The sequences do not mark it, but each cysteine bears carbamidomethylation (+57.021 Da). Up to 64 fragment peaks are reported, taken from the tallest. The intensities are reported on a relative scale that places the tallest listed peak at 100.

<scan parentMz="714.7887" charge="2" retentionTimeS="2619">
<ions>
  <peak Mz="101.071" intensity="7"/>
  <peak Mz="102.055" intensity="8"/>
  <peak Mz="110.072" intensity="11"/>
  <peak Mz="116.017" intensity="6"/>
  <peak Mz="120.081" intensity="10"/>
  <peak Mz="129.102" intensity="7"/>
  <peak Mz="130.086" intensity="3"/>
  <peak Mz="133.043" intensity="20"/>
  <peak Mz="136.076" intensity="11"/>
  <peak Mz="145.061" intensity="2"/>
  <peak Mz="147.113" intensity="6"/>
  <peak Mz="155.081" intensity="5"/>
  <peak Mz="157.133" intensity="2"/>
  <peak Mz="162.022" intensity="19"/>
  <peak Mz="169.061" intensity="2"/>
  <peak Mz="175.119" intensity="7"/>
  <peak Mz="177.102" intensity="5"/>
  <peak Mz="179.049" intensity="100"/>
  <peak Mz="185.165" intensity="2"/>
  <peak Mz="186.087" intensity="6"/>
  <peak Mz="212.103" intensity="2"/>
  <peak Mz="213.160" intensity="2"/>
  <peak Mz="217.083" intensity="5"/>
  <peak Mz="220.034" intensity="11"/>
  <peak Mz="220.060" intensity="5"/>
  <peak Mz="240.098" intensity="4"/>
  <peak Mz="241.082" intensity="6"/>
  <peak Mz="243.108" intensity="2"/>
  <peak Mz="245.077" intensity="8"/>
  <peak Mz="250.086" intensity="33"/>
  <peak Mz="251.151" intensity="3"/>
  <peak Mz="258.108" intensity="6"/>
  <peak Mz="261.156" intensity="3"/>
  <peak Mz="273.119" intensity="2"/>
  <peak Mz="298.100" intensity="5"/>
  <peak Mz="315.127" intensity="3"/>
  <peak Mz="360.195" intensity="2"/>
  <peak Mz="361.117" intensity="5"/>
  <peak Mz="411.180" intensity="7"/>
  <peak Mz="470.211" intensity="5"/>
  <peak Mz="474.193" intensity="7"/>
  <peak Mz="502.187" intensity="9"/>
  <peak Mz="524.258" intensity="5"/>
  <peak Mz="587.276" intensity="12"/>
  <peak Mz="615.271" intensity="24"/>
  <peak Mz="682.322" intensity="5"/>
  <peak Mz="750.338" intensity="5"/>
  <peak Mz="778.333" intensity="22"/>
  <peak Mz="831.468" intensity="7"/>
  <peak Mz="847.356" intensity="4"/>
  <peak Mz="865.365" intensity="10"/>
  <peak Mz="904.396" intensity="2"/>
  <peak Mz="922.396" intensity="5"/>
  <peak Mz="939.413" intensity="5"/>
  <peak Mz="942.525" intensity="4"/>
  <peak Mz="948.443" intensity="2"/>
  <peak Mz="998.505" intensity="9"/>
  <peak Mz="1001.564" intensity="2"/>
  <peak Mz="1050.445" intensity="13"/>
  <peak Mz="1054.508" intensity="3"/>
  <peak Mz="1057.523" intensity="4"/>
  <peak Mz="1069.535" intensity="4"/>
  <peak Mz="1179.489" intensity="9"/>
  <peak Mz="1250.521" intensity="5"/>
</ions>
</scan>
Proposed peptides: {"GFCHLYSGQEAC": 0.99}
Mods: only the fixed ones
Molecular formula: C60H85N17O20S2
Calculated mass: 1427.5598 Da
Precursor error: +2.1 ppm
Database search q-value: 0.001
Peptide ends: one end was not made by the enzyme
Fragment annotation:
- y1, 179.049
- y2, 250.086
- b5, 615.271
- b6, 778.333
- imm. C(cam), 133.043
- b9, 1050.445
- a5, 587.276
- imm. H, 110.072
- imm. Y, 136.076
- imm. F, 120.081
- b7, 865.365
- b10, 1179.489
- b4, 502.187
- imm. E, 102.055
- imm. Q, 101.071
- int CHL, 411.180
- a4, 474.193
- int GQ, 186.087
- int QE, 258.108
- a6, 750.338
- a2, 177.102
- b11, 1250.521
- b8, 922.396
- y3-H2O, 361.117
- int QE-H2O, 240.098
- b7-H2O, 847.356
- int GQE, 315.127
- int HL, 251.151
- int SGQ, 273.119
- int SG, 145.061

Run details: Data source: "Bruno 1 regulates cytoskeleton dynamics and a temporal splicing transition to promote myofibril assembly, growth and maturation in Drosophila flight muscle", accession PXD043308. Taxonomy: Drosophila melanogaster. Dissected flight muscle (30 flies per sample) processed with iST kit (trypsin); peptides separated on 25 cm C18 nanoLC column, 100 min gradient; Q Exactive HF, data-dependent top-10 acquisition, label-free. Experimental condition: material: flight muscle. Digestion enzyme: trypsin. The spectra come from Q Exactive HF, and fragmentation was by HCD.